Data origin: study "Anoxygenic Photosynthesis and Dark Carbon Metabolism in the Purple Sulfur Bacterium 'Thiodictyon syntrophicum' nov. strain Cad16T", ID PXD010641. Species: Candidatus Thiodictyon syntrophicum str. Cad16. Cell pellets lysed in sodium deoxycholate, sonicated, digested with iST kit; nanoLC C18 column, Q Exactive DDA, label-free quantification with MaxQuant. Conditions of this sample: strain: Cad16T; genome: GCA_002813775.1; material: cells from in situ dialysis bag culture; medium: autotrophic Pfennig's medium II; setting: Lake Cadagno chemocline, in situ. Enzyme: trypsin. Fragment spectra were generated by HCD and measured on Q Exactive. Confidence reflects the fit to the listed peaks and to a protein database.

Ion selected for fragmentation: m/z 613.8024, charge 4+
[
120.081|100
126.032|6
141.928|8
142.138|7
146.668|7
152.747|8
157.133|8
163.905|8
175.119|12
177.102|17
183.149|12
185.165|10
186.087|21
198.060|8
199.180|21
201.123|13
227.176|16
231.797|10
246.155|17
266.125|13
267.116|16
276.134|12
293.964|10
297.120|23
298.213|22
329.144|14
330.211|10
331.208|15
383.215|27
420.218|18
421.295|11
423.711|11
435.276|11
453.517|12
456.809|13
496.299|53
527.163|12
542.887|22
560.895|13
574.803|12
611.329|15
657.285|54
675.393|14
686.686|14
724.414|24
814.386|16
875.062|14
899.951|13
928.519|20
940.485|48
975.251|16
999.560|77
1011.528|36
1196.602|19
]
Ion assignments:
F immonium: 120.081
y1: 175.119
int QG: 186.087
y2: 246.155
int HQ: 266.125
int FQ: 276.134
b5(2+): 329.144
y3: 383.215
y7(2+): 420.218
y4: 496.299
y5: 611.329
b5: 657.285
y6: 724.414
y8: 940.485
y9: 1011.528
y11: 1196.602
First choice: M[Oxidation]MIHQPLGGFQGQATDIDIHAR
Reliability: low
Also possible: MM[Oxidation]IHQPLGGFQGQATDIDIHAR (low)
Same sequence; the site is what is uncertain.
Source protein: ATP-dependent Clp protease proteolytic subunit (clpP, A0A2K8UAK0)
Precursor neutral mass: 2451.180 Da